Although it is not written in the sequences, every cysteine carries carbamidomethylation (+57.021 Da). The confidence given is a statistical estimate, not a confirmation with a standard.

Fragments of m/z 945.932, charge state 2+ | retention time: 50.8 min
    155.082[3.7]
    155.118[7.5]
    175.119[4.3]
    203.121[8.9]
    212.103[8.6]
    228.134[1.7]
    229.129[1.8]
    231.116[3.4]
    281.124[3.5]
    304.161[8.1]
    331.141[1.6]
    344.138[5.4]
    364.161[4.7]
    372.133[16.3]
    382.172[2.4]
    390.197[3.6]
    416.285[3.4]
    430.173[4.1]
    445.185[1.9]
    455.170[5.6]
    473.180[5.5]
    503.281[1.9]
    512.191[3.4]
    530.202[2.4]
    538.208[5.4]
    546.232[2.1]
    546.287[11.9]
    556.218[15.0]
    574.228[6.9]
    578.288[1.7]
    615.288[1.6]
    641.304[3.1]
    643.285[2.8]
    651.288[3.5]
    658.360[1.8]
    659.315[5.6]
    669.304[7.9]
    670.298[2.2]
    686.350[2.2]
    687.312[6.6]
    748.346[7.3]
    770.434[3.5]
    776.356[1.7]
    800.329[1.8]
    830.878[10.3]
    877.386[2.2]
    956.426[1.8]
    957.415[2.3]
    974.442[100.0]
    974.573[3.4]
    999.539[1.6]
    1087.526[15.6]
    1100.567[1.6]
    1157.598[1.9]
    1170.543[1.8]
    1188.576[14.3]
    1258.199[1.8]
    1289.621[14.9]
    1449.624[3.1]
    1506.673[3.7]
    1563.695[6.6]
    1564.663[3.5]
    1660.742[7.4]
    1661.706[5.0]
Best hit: VMPGGCTTIPESDLEER
Assignment confidence: 0.99
PTMs: only the fixed ones; Monoisotopic mass: 1889.8499 Da; Intensity explained: 64%; Protein: Protein PTHB1 (BBS9, Q3SYG4)
Peak assignments:
internal PG: 155.082
y1: 175.119
a2: 203.121
internal PGG: 212.103
b2: 231.116
y2: 304.161
internal PGGC: 372.133
internal PGGCT: 473.180
y4: 546.287
internal PGGCTT: 574.228
y6: 748.346
y15++: 830.878
y7: 877.386
y8-H2O: 956.426
y8-NH3: 957.415
y8: 974.442
y9: 1087.526
y10: 1188.576
y11: 1289.621
y13: 1506.673
y14: 1563.695
y15: 1660.742

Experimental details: Organism: Homo sapiens. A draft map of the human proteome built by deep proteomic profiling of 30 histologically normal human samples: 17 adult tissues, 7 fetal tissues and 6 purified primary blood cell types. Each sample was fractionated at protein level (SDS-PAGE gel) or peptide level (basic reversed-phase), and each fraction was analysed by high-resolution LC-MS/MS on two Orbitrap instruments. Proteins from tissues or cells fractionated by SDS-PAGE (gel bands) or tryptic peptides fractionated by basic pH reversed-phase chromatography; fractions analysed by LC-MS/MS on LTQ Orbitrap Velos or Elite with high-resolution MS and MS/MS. The technique used to fragment the peptides was HCD.